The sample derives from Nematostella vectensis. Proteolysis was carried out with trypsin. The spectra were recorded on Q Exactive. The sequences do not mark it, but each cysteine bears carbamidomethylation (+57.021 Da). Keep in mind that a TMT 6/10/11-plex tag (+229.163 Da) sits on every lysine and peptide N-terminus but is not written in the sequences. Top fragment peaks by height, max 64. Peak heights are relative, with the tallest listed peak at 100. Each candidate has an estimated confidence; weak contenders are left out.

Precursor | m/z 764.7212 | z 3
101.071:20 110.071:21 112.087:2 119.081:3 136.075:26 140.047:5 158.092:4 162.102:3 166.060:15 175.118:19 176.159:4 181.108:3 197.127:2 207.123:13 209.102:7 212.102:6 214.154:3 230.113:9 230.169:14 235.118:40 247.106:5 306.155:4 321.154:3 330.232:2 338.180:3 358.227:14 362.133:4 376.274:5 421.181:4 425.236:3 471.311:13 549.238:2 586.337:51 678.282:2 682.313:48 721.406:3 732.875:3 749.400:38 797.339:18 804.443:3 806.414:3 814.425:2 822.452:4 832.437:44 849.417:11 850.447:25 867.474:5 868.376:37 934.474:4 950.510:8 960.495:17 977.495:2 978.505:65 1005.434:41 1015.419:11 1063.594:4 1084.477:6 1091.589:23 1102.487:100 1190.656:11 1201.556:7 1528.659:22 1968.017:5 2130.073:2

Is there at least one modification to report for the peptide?
No modifications to list.

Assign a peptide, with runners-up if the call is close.
QIDYTQIVPHADGAESYR
Conf.: very high

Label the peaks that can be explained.
  101.07 immonium Q
  110.07 immonium H
  112.09 immonium R-NH3
  136.08 immonium Y
  158.09 y(1)-NH3
  175.12 y(1)
  181.11 internal HA-CO
  197.13 internal VP
  207.12 internal PH-CO
  209.10 internal HA
  212.10 internal TQ-H2O
  230.11 internal TQ
  230.17 intact tag
  235.12 internal PH
  306.16 internal PHA
  321.15 y(2)-NH3
  330.23 a(1)
  338.18 y(2)
  358.23 b(1)
  421.18 internal PHAD
  471.31 b(2)
  549.24 internal PHADGA
  586.34 b(3)
  682.31 y(6)
  721.41 a(4)
  749.40 b(4)
  797.34 y(7)
  822.45 a(5)
  832.44 b(5)-H2O
  850.45 b(5)
  868.38 y(8)
  934.47 b(15)^2
  950.51 a(6)
  960.50 b(6)-H2O
  978.51 b(6)
  1005.43 y(9)
  1063.59 a(7)
  1084.48 y(10)-H2O
  1091.59 b(7)
  1102.49 y(10)
  1190.66 b(8)
  1201.56 y(11)

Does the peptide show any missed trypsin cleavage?
The peptide contains none.

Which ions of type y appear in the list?
y1, y2, y6, y7, y8, y9, y10 and y11.

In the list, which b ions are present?
b1, b2, b3, b4, b5, b6, b7, b8 and b15.

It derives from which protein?
L-type lectin-like domain-containing protein (NEMVEDRAFT_v1g82673, A7RII2), residues 264 to 281.